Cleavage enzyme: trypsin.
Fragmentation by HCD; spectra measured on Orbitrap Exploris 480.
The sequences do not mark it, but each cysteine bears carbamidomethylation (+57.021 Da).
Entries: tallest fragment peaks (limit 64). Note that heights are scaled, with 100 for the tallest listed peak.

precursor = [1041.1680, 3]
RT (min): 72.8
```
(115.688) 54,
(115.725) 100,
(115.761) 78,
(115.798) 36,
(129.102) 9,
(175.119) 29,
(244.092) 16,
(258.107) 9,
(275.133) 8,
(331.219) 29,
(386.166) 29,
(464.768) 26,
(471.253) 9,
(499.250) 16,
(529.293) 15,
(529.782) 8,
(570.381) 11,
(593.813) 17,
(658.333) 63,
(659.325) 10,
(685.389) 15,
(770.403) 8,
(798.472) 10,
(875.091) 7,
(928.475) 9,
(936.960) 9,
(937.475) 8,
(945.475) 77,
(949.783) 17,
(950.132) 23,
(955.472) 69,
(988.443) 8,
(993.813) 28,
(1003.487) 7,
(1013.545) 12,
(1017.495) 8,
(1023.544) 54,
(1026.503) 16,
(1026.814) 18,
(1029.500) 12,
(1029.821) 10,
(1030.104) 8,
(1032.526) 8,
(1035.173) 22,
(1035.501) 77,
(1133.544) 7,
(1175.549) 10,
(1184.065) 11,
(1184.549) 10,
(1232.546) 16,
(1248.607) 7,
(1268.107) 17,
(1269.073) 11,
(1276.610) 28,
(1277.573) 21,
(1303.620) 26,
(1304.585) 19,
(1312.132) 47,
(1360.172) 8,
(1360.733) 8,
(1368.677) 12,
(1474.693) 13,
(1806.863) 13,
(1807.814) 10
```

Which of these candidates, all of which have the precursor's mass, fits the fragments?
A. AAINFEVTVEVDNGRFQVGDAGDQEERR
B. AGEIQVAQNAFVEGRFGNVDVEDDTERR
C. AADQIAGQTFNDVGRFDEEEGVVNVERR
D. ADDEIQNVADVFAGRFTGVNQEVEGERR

Result: C, AADQIAGQTFNDVGRFDEEEGVVNVERR. Per candidate, the matched b and y ions number 2 for A, 5 for B, 19 for C and 3 for D.

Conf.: 99%
Explained peaks: 945.48: y16++, 1035.50: precursor-NH3+++, 955.47: y25+++, 658.33: y11++, 1312.13: y23++, 331.22: y2, 386.17: b4, 175.12: y1, 1276.61: y22++, 993.81: y26+++, 1303.62: y23-NH3++, 464.77: y8++, 1035.17: precursor-H2O+++, 1268.11: y22-NH3++, 593.81: y10++, 1232.55: b12, 499.25: b5, 244.09: int. DQ, 529.29: y9++, 1806.86: b17, 1368.68: y24++, 1184.07: y20++, 1175.55: b22++, 258.11: b3, 471.25: a5, 936.96: y16-NH3++, 1360.17: y24-NH3++, 1017.50: y27+++, 1003.49: b10, 1133.54: y19++